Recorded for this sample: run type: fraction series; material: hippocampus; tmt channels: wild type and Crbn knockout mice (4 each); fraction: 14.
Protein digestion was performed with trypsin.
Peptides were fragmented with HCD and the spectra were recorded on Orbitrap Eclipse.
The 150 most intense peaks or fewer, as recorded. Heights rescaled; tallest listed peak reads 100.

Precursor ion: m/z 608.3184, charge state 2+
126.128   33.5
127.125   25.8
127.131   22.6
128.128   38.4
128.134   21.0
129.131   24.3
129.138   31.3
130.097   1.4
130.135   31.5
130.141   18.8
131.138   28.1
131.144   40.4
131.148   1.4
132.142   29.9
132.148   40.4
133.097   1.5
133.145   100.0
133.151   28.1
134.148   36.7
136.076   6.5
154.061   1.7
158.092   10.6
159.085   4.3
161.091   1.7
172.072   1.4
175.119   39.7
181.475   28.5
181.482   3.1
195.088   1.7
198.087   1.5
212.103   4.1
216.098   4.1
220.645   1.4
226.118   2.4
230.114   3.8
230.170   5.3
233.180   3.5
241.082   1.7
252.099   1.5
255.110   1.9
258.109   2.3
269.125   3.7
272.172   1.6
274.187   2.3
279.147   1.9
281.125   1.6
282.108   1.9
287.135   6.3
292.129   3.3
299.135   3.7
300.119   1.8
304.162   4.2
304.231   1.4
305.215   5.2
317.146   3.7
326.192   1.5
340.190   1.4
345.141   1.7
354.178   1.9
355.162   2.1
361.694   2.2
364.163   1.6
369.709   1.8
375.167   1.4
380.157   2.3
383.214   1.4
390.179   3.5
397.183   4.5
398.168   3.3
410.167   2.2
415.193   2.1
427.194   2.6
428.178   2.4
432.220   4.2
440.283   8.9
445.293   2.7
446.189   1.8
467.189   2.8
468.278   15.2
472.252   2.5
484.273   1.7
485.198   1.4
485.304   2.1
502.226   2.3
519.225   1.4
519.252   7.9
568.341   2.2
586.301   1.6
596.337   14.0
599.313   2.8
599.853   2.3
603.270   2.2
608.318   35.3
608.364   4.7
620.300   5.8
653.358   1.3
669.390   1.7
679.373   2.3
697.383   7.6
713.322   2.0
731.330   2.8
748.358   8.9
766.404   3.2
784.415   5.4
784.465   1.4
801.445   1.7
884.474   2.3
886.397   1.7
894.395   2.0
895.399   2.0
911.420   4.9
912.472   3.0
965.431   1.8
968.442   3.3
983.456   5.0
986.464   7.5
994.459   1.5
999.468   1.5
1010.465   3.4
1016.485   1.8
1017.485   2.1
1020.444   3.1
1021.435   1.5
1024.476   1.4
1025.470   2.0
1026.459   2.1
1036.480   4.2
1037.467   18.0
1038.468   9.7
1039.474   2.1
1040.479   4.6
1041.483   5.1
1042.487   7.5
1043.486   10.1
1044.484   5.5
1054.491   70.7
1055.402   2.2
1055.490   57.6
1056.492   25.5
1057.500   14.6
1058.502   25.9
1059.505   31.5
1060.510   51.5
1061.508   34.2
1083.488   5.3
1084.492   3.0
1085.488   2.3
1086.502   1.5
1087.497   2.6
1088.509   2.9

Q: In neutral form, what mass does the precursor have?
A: The expression (m/z − 1.00728) × 2 evaluates to 1214.622 Da.

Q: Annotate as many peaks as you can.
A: {"175.119": "y1 +R", "304.162": "y2 +E", "432.220": "y3 +Q", "519.252": "y4 +S", "620.300": "y5 +T", "748.358": "y6 +Q", "468.278": "b1 +[+304.2071]-Y", "596.337": "b2 +Q", "697.383": "b3 +T", "784.415": "b4 +S", "912.472": "b5 +Q", "158.092": "y1-17", "287.135": "y2-17", "415.193": "y3-17", "502.226": "y4-17", "603.270": "y5-17", "731.330": "y6-17", "679.373": "b3-18", "766.404": "b4-18", "440.283": "a1", "568.341": "a2", "669.390": "a3", "884.474": "a5", "599.313": "parent-18^2", "608.318": "parent^2", "299.135": "internal-QTS-18", "317.146": "internal-QTS", "345.141": "internal-SQE", "446.189": "internal-TSQE", "136.076": "Imm-Y", "305.215": "tag ion", "126.128": "tag reporter", "127.125": "tag reporter", "127.131": "tag reporter", "128.128": "tag reporter", "128.134": "tag reporter", "129.131": "tag reporter", "129.138": "tag reporter", "130.135": "tag reporter", "130.141": "tag reporter", "131.138": "tag reporter", "131.144": "tag reporter", "131.148": "tag reporter", "132.142": "tag reporter", "132.148": "tag reporter", "133.145": "tag reporter", "133.151": "tag reporter", "134.148": "tag reporter"}

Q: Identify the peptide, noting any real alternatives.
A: [+304.2071]-YQTSQER
Posterior probability: 99%

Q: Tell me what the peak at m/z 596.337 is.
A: Identity of m/z 596.337: b2 - the first 2 residues (YQ), charge 1+.